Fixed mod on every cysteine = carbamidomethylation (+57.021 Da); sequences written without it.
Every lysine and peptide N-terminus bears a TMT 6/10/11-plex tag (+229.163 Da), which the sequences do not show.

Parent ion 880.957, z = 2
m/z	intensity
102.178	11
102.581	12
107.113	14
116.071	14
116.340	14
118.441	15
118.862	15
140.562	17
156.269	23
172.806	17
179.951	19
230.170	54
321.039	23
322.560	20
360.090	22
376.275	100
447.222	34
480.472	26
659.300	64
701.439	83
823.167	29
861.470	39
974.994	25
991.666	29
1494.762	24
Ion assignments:
376.28	y1 +K
701.44	y4 +PLD
861.47	y5 +C
447.22	b2 +GC
659.30	b4 +PD
230.17	tag ion
Suggested sequence: GCPDQLCPLDK (confidence 99%)
Monoisotopic mass: 1759.9003 Da
Intensity explained: 50%
Cleavages seen: 5 of 10
Protein: acid phosphatase (ACP6, A0ABI7ZIA5)
Protein positions: 386-396
Species: Felis catus
Observed mass: 1759.899 Da

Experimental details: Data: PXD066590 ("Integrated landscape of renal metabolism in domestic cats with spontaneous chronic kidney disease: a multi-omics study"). Organism of origin: Felis catus. Conditions of this sample: material: kidney cortex. Enzymatic digestion was performed using trypsin. Source instrument: Orbitrap Fusion Lumos.